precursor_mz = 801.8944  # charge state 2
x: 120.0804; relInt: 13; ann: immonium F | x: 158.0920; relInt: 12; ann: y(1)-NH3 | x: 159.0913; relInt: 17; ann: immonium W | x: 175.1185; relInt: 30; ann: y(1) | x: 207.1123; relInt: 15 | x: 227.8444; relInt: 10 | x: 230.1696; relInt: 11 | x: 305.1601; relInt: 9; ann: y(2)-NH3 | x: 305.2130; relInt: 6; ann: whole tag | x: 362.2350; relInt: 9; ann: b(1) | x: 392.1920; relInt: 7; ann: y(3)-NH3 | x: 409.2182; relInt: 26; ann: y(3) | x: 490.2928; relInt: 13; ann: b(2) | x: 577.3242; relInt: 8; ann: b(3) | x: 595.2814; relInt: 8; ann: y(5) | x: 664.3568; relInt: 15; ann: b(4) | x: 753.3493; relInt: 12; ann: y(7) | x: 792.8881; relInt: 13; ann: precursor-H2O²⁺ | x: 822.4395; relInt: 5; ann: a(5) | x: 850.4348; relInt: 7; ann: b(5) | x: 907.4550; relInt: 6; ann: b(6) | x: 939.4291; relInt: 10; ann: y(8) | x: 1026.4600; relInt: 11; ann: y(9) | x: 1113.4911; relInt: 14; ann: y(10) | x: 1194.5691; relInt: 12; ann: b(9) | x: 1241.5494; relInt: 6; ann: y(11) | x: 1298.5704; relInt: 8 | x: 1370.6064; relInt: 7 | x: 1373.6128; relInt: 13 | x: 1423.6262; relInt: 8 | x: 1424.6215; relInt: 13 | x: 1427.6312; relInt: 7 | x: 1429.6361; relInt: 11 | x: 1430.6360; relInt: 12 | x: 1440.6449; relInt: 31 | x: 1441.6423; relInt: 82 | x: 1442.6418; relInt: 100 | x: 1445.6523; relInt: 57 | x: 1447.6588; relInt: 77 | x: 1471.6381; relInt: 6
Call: (tmtpro)-GQSSWGTGESFR
Conf.: 99%
PTMs: a TMTpro tag on the N-terminus | Theoretical neutral mass: 1601.7759 Da | Cleavages seen: 9 of 11 | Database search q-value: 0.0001 | Protein: Lamin-B2 (LMNB2, Q03252) | Location: 550-561 | Observed mass: 1601.774 Da | Residues the ladder does not order: G8-E9, S10-F11

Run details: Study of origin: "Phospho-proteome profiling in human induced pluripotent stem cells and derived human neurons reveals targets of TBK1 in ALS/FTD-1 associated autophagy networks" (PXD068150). The sample under study is from Homo sapiens. Sample details: method: TMTpro 18-plex, Orbitrap HCD MS2. Protein cleavage by trypsin. Fragmentation method: HCD.